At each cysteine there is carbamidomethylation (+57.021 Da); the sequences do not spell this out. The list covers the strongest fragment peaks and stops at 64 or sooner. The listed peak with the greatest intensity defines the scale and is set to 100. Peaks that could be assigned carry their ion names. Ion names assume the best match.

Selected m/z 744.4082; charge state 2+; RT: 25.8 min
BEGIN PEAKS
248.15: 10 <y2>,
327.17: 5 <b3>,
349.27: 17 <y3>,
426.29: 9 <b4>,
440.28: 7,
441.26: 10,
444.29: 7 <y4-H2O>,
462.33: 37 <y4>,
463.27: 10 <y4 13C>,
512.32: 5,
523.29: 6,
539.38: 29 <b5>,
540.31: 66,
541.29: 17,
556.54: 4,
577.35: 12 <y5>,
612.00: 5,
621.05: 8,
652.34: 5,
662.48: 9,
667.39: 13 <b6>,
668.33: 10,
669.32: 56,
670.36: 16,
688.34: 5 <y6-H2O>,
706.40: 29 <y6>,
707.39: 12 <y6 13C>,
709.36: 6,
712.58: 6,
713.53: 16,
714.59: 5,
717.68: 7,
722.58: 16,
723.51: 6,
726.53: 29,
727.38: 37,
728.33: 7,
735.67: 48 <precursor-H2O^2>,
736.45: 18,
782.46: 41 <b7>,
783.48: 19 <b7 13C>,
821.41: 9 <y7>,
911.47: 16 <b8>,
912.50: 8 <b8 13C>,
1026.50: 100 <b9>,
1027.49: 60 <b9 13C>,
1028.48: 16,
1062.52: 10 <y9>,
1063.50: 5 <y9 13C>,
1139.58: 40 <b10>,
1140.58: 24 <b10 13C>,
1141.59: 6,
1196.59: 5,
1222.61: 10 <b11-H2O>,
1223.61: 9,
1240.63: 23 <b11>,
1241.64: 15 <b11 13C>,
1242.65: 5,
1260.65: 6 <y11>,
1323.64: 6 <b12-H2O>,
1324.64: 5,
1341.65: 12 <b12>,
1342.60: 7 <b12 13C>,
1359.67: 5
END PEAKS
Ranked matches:
  ARVVLQDEDITTK (almost certain)
Modifications: none | Chemical formula: C63H110N18O23 | Calculated monoisotopic mass: 1486.7991 Da | Error: +1.8 ppm | Intensity explained: 60% | Bond coverage: 11 of 12 | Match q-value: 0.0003 | Residues whose order the peaks leave open: A1-R2

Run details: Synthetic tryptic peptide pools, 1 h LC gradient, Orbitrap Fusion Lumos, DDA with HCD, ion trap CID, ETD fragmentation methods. Experimental condition: run type: standard; material: synthetic tryptic peptide pool. Frag. method: CID. Fragment masses are of low resolution, good to about 0.5 m/z. Source: synthetic peptides.